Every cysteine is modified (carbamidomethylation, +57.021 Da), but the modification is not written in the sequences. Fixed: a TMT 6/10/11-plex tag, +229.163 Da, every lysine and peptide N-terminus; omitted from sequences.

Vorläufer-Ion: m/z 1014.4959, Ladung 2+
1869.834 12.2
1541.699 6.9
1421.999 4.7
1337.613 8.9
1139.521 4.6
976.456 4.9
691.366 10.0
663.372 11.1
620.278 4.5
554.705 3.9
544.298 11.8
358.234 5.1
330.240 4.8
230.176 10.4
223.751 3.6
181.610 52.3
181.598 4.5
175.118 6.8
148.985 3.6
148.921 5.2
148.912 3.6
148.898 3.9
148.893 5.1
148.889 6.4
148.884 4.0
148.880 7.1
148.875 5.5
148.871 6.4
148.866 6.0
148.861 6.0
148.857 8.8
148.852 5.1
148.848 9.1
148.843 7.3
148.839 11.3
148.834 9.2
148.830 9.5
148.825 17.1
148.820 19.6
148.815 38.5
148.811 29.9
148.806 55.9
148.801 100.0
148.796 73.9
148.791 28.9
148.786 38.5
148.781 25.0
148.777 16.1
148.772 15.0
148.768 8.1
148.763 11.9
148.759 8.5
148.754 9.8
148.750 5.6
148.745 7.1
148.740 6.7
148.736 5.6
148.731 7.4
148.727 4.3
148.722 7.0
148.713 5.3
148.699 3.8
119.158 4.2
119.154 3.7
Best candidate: QEGFPTYGGLEGGAMER (85%); something unlisted (15%)
Formula: C85[13C]4H135N22[15N]O29S
Bond coverage: 8 of 16
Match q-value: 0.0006
From protein: Tryptophanase (tnaA, Q8XB34)
Termini: one end was not made by the enzyme
Order taken from the database: P5-T6, G8-E11, G12-E16
Explained peaks:
ion	m/z
b3	544.298
a4	663.372
b4	691.366
y13	1337.613
y15	1541.699
y1	175.118
b1	358.234
y10	976.456
y11	1139.521
y6	620.278

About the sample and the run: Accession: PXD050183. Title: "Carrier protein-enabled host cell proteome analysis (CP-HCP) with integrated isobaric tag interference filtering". The sample comes from Escherichia coli. Conditions of this sample: strain: DH5-alpha; material: cell lysate digest; medium: LB broth. Proteolysis: trypsin. Which instrument and fragmentation? Orbitrap Fusion and HCD.